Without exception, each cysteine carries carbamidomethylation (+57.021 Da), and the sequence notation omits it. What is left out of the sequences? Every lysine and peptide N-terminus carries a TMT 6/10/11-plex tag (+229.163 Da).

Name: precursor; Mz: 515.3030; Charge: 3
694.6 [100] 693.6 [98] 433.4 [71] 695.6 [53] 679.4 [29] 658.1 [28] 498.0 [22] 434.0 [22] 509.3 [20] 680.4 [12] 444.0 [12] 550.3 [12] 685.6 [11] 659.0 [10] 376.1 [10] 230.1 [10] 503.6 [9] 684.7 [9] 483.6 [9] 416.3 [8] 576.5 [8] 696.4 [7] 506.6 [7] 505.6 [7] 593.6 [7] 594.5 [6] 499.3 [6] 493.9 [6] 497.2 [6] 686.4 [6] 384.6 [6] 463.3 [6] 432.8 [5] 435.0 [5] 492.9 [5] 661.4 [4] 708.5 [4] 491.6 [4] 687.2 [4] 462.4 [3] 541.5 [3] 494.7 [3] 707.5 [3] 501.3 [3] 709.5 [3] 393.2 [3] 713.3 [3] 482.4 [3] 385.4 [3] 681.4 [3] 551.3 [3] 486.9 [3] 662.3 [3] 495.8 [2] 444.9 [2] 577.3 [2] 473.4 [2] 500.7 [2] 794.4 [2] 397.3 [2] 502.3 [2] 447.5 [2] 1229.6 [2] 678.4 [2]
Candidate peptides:
#1 YKDESSK (confidence 0.99)
Modified residues: only the fixed ones
Formula: C60[13C]12H117N12[15N]3O21
Calculated mass: 1542.8862 Da
Precursor mass error: +0.6 ppm
Bond coverage: 5 of 6
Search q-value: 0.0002
Neutral mass: 1542.887 Da
Order not shown by the fragments: S6-K7
Marked peaks:
ion	m/z
b3++	433.4
y4	679.4
b4++	498.0
parent-H2O+++	509.3
y4 isotope	680.4
y3	550.3
b2++ or y1	376.1
y2	463.3
b5++	541.5
b1	393.2
y3 isotope	551.3
y5	794.4

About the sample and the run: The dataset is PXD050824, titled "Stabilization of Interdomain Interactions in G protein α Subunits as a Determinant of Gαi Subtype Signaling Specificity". Origin (species): Homo sapiens. The proteins were cleaved with trypsin. MS2 spectra: CID, acquired on Orbitrap Fusion. MS2 resolution: low (0.5 m/z tolerance).